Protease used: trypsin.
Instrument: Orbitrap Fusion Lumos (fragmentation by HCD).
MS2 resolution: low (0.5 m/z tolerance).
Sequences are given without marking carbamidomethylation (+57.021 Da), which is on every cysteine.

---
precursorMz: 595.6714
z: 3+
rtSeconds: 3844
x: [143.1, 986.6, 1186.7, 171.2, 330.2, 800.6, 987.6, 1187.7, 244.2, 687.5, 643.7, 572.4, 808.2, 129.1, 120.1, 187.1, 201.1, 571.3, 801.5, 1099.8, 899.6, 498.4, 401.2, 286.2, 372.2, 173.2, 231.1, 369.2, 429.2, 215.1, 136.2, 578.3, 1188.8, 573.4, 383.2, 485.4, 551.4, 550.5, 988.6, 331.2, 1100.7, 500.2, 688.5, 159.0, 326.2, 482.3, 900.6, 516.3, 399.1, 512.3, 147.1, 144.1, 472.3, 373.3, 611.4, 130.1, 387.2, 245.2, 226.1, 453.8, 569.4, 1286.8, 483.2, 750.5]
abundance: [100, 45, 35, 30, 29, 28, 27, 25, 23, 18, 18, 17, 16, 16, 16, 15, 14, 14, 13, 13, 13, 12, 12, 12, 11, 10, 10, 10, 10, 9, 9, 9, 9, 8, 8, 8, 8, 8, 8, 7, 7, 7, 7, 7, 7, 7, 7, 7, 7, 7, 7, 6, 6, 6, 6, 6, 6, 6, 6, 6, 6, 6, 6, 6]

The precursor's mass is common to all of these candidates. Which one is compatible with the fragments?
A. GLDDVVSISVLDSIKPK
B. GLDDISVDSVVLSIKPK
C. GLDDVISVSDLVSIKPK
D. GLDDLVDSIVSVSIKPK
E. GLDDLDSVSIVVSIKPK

A, sequence GLDDVVSISVLDSIKPK. Totals of matched b and y ions: 20 for A, 12 for B, 15 for C, 12 for D and 11 for E.

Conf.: 99%
Identified fragments: y1-H2O = 129.1; a2 = 143.1; y1 = 147.1; b2 = 171.2; b4++ = 201.1; y2-H2O = 226.1; y2 = 244.2; b3 = 286.2; y3 = 372.2; b4-H2O = 383.2; b4 = 401.2; a5 = 472.3; b5-H2O = 482.3; y4 = 485.4; b5 = 500.2; y10++ = 550.5; y5 = 572.4; y5 M+1 = 573.4; y12++ = 643.7; y6 = 687.5; y6 M+1 = 688.5; y14++ = 750.5; y7 = 800.6; y7 M+1 = 801.5; y15++ = 808.2; y8 = 899.6; y8 M+1 = 900.6; y9 = 986.6; y9 M+1 = 987.6; y10 = 1099.8; y10 M+1 = 1100.7; y11 = 1186.7; y11 M+1 = 1187.7